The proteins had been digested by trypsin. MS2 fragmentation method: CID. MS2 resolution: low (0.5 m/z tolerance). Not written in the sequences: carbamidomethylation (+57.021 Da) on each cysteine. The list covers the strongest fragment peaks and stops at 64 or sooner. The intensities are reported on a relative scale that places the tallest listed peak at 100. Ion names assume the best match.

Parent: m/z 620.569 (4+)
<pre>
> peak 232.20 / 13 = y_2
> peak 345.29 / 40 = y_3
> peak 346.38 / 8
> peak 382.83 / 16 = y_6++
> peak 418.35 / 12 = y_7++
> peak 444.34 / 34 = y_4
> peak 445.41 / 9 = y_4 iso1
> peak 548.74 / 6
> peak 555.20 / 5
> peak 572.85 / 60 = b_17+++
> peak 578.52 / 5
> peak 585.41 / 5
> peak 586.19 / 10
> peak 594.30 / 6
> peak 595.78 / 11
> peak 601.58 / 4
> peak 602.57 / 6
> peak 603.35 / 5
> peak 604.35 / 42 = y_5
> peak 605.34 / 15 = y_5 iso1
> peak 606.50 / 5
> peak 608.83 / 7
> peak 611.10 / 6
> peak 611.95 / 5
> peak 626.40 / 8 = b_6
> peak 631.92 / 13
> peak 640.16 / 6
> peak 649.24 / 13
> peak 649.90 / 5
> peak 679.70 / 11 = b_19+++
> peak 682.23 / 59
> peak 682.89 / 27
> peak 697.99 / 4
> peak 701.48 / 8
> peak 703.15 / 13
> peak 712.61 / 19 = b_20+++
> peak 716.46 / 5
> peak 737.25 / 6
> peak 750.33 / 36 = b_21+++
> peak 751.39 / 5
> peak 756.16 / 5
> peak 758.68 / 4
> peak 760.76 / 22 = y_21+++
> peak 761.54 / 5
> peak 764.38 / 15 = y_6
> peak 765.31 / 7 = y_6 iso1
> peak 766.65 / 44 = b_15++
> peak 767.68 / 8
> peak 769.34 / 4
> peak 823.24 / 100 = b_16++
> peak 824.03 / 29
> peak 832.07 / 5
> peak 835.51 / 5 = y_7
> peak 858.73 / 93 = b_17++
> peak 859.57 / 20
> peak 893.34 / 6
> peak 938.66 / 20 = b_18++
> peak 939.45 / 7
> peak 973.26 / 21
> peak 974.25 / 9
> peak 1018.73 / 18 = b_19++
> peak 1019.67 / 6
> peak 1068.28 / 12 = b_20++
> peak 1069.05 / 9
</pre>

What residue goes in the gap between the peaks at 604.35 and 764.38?
Between the peaks lies a gap of 160.03, matching cysteine (C) with carbamidomethylation, for which the residue mass is 160.03.

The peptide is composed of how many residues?
The peptide is 23 residues long.

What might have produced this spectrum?
SLAILQGDHTSHTAVIACCVIGR
Confidence: almost certain

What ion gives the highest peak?
The peak at m/z 823.24 is b_16++: the first 16 residues (SLAILQGDHTSHTAVI), charge 2+.

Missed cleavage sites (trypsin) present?
No.

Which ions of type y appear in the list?
y2, y3, y4, y5, y6, y7 and y21.